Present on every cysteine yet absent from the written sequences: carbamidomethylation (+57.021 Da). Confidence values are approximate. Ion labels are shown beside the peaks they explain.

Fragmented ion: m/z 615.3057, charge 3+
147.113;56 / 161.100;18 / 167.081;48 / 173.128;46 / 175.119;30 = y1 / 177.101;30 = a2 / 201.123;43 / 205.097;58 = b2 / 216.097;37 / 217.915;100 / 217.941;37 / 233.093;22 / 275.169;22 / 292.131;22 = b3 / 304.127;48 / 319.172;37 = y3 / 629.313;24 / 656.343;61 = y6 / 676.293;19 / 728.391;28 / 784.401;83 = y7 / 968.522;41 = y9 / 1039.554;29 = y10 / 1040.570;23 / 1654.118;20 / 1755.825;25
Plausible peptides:
#1 FGSQGEAQAAIQSLHGSR 90%
Modified residues: none
Chemical formula: C77H122N26O27
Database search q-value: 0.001
Protein's organism: Bos taurus
Measured neutral mass: 1842.895 Da
Order taken from the database: F1-G2, Q4-Q8, A10-I11, S13-H15, G16-S17

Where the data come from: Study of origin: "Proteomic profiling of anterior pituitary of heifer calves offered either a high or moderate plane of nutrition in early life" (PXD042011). Species of origin: Bos taurus. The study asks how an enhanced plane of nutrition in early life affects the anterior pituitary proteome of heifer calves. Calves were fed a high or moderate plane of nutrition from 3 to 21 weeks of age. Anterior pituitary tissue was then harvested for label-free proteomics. Sample details: material: anterior pituitary; time: 21 weeks of age. Cleavage enzyme: trypsin. Spectra were recorded on Q Exactive HF using HCD fragmentation.